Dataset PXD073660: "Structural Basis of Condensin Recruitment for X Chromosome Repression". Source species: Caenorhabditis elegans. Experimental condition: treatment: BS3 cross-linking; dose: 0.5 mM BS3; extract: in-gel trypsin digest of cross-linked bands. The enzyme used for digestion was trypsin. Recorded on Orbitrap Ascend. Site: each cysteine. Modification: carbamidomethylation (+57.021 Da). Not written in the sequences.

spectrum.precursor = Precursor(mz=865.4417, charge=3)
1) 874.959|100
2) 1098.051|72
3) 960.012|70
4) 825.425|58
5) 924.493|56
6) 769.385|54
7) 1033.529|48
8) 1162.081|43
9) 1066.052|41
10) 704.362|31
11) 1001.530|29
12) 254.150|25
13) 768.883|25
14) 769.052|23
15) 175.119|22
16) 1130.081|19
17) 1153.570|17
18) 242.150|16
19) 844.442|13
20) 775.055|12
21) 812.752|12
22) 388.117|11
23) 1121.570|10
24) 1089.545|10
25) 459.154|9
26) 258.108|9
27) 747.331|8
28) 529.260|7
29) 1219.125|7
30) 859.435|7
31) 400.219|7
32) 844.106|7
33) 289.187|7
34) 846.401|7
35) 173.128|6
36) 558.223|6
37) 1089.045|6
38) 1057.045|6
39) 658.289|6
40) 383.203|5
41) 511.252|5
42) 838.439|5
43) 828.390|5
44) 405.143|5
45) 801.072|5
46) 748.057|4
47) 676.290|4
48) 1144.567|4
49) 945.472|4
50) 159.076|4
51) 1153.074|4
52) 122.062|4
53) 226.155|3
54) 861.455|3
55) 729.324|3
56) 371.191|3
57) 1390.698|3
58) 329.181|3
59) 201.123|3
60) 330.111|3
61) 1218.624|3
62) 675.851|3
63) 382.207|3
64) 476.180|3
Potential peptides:
* ASIQEM(+15.99)AVVLEGAQCIIGYRVDR - 99%
Mods: oxidation on M6 | Molecular formula: C110H184N32O36S2 | Calculated mass: 2593.2992 Da | Backbone bonds with an ion: 13 of 22 | Protein: Condensin complex subunit dpy-26 (dpy-26, G5EGE9) | Position in protein: 92-114 | Taxon: Caenorhabditis elegans
Peak assignments:
b2: 159.076
int. SI-CO: 173.128
y1: 175.119
int. SI: 201.123
int. IQ: 242.150
b3-H2O: 254.150
int. QE: 258.108
int. SIQ: 329.181
int. IQE: 371.191
b4-H2O: 382.207
y6²⁺: 383.203
b4: 400.219
int. QEM(+15.99): 405.143
int. QEM(+15.99)A: 476.180
b5-H2O: 511.252
b5: 529.260
b6-H2O: 658.289
y11²⁺: 675.851
b6: 676.290
y12²⁺: 704.362
b7-H2O: 729.324
b7: 747.331
y13²⁺: 768.883
y20³⁺: 775.055
y21³⁺: 812.752
y14²⁺: 825.425
b8-H2O: 828.390
precursor-CH4SO³⁺: 844.106
precursor-CH4SO³⁺ isotope: 844.442
b8: 846.401
precursor-H2O³⁺: 859.435
y7-NH3: 861.455
y15²⁺: 874.959
y16²⁺: 924.493
b9: 945.472
y17²⁺: 960.012
y18-CH4SO²⁺: 1001.530
y18²⁺: 1033.529
y19-CH4SO²⁺: 1066.052
y19-H2O²⁺: 1089.045
y19-NH3²⁺: 1089.545
y19²⁺: 1098.051
y20-CH4SO²⁺: 1130.081
b21-NH3²⁺: 1144.567
y20-NH3²⁺: 1153.570
y20²⁺: 1162.081
y21²⁺: 1218.624
y21²⁺ isotope: 1219.125
y12-NH3: 1390.698